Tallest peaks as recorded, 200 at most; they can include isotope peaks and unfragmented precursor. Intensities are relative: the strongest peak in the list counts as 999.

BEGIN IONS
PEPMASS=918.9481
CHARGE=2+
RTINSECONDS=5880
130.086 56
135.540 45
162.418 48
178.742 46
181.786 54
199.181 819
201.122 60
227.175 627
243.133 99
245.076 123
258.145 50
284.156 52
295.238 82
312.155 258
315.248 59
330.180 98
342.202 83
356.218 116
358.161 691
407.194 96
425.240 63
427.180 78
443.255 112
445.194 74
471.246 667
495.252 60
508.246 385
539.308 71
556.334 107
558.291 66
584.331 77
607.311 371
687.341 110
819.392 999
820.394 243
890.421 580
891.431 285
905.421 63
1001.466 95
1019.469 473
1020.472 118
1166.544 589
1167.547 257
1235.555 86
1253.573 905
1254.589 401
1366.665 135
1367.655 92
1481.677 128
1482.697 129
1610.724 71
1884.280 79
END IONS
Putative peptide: LLEDLSFEAPDVTMEK, confident
PTMs: none
Theoretical neutral mass: 1835.8863 Da
Error: -2.5 ppm
Matched intensity: 84%
Species: Bacillus subtilis
Measured neutral mass: 1835.882 Da
Residues the ladder does not order: P10-D11, M14-K16
Fragment matches: y7 (819.392), y11 (1253.573), a2 (199.181), int(LED) (358.161), b4 (471.246), b2 (227.175), y10 (1166.544), y8 (890.421), y9 (1019.469), y4 (508.246), y5 (607.311), y8 M+1 (891.431), int(PDV) (312.155), y10 M+1 (1167.547), y7 M+1 (820.394), y12 (1366.665), y13 (1481.677), int(ED) (245.076), y9 M+1 (1020.472), b3 (356.218), a5 (556.334), int(LE) (243.133), y3 (407.194), y9-H2O (1001.466), y11-H2O (1235.555), b5 (584.331), int(EDLS) (445.194), y14 (1610.724), int(LS) (201.122), y1-NH3 (130.086), y2-H2O (258.145)

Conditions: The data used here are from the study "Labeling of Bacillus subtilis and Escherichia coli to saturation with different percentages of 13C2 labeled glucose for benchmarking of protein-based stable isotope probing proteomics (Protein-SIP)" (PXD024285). Species listed for the study: Escherichia coli and Bacillus subtilis subsp. subtilis 6051-HGW. Sample details: strain: ATCC 6051; material: cells; medium: Bacillus minimal medium with glucose; treatment: glucose-2-13C labeling; dose: 0% 13C2 glucose (natural abundance). Peptides were generated by digestion with trypsin. Mass spectrometer: Q Exactive Plus. Fragmentation method: HCD.